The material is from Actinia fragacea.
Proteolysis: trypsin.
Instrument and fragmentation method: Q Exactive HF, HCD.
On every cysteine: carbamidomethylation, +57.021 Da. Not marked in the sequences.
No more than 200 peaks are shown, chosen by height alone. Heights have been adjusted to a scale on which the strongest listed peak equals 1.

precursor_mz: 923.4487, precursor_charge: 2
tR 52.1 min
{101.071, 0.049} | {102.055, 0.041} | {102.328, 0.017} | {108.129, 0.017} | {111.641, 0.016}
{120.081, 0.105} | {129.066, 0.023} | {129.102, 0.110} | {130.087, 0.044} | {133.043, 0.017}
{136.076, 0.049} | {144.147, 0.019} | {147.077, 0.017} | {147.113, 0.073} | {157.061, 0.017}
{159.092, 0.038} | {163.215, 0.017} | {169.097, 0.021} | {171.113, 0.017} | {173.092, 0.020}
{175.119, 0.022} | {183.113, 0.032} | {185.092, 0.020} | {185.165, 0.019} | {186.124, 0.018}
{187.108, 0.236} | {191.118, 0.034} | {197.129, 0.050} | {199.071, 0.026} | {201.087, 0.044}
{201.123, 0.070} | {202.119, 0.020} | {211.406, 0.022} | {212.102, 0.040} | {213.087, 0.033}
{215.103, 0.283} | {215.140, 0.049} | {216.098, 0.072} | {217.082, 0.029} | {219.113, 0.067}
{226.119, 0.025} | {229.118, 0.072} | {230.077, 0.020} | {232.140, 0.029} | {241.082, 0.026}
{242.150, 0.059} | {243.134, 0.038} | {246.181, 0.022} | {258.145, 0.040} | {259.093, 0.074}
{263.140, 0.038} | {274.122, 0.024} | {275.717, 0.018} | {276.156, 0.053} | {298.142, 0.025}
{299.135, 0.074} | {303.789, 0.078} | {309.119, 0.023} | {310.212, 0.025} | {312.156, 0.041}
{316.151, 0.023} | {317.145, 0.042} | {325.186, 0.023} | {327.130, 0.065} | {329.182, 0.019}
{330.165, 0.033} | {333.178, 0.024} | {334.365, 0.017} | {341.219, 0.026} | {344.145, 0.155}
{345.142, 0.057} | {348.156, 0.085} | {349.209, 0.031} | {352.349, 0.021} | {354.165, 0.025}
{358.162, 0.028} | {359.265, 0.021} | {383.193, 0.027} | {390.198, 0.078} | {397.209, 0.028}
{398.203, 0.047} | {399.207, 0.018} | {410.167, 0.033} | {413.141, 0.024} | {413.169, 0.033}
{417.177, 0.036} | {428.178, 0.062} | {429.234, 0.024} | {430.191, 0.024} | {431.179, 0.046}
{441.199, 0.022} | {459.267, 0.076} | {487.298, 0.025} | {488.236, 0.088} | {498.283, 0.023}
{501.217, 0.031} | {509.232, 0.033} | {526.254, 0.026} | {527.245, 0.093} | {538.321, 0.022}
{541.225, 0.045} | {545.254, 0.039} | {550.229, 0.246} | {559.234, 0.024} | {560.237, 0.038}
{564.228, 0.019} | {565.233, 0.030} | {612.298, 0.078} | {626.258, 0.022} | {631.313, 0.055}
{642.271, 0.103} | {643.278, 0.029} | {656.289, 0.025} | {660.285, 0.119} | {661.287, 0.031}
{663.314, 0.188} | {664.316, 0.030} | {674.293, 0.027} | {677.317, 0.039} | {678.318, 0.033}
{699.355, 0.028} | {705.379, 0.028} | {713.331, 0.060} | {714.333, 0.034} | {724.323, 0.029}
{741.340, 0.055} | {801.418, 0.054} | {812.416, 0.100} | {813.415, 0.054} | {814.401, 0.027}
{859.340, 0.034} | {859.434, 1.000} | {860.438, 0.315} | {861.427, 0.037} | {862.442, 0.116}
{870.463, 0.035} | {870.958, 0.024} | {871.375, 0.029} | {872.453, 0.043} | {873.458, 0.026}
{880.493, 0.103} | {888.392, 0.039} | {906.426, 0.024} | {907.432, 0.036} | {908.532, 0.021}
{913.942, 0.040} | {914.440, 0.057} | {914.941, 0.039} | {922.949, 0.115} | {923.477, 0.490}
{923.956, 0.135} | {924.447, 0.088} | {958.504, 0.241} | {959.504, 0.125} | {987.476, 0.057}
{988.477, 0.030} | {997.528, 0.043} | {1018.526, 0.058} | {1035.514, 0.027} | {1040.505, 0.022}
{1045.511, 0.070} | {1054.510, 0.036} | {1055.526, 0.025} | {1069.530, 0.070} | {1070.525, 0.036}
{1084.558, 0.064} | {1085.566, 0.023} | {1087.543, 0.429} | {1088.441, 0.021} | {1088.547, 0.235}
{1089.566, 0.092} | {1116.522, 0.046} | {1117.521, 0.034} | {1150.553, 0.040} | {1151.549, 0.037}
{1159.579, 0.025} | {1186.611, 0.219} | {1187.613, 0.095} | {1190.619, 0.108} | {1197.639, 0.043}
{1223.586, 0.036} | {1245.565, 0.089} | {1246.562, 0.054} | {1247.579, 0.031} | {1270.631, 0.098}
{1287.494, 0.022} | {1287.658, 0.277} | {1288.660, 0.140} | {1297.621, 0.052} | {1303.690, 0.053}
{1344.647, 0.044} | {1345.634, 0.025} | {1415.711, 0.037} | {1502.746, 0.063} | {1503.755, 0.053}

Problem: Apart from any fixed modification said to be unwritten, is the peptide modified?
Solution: No reportable modification.

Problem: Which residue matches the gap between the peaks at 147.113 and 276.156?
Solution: With a residue mass of 129.043, glutamate (E) matches the gap of 129.043.

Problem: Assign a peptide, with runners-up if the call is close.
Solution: DVESQTVEVPVICGGEK [confident, 99%]

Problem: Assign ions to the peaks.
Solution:
- 101.07: immonium Q
- 102.06: immonium E
- 129.10: y1-H2O
- 130.09: y1-NH3
- 133.04: immonium C(cam)
- 147.11: y1
- 183.11: internal TV-H2O
- 187.11: a2
- 197.13: internal VP
- 199.07: internal ES-H2O
- 201.12: internal TV
- 215.10: b2
- 216.10: internal SQ
- 217.08: internal ES
- 229.12: internal VE
- 258.15: y2-H2O
- 274.12: internal IC
- 276.16: y2
- 299.14: internal SQT-H2O
- 310.21: internal PVI
- 312.16: internal TVE-H2O
- 316.15: a3
- 317.15: internal SQT
- 327.13: internal ESQ-H2O
- 329.18: internal QTV
- 330.17: internal TVE
- 333.18: y3
- 344.15: b3
- 345.14: internal ESQ
- 390.20: y4
- 413.17: b4-H2O
- 429.23: internal TVEV
- 431.18: b4
- 541.23: b5-H2O
- 550.23: y5
- 559.23: b5
- 642.27: b6-H2O
- 643.28: b6-H2O iso1
- 660.29: b6
- 661.29: b6 iso1
- 663.31: y6
- 664.32: y6 iso1
- 699.36: y13-H2O++
- 741.34: b7-H2O
- 859.43: y8
- 860.44: y8 iso1
- 871.38: b8-NH3
- 888.39: b8
- 914.44: parent-H2O++
- 914.94: parent-H2O++ iso1
- 958.50: y9
- 959.50: y9 iso1
- 1069.53: y10-H2O
- 1070.53: y10-H2O iso1
- 1087.54: y10
- 1088.55: y10 iso1
- 1186.61: y11
- 1187.61: y11 iso1
- 1270.63: y12-NH3
- 1287.66: y12
- 1288.66: y12 iso1
- 1415.71: y13
- 1502.75: y14
- 1503.76: y14 iso1

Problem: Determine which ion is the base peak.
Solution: m/z 859.434 represents y8, namely the last 8 residues (PVICGGEK), charge 1+.

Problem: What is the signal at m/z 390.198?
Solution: The ion y4 gives the peak at m/z 390.198; it corresponds to the last 4 residues (GGEK), charge 1+.

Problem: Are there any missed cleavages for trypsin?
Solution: No missed cleavages.

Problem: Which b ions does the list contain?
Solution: b2, b3, b4, b5, b6 and b8.